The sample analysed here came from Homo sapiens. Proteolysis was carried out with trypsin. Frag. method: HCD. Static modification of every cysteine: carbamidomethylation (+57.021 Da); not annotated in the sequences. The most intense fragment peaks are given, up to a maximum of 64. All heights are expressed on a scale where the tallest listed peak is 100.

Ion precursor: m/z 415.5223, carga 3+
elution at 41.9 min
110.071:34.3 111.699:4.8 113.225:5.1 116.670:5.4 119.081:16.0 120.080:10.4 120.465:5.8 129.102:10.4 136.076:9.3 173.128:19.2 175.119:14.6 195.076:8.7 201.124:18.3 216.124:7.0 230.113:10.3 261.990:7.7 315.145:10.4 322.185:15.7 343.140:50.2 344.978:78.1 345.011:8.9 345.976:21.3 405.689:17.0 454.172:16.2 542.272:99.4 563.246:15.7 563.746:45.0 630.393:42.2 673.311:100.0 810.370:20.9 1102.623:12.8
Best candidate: (+42.01)-TQYHMGYFR
Confidence: 99%
Explained intensity: 50%
Backbone bonds with an ion: 5 of 8
Taxon: Homo sapiens
Precursor neutral mass: 1243.545 Da
Order taken from the database: T1-Y3, G6-Y7
Annotation: imm(H) at 110.071, imm(F) at 120.080, imm(Y) at 136.076, y1 at 175.119, y2 at 322.185, b5-H2O++ at 343.140, y6++ at 405.689, y4 at 542.272, y5 at 673.311, y6 at 810.370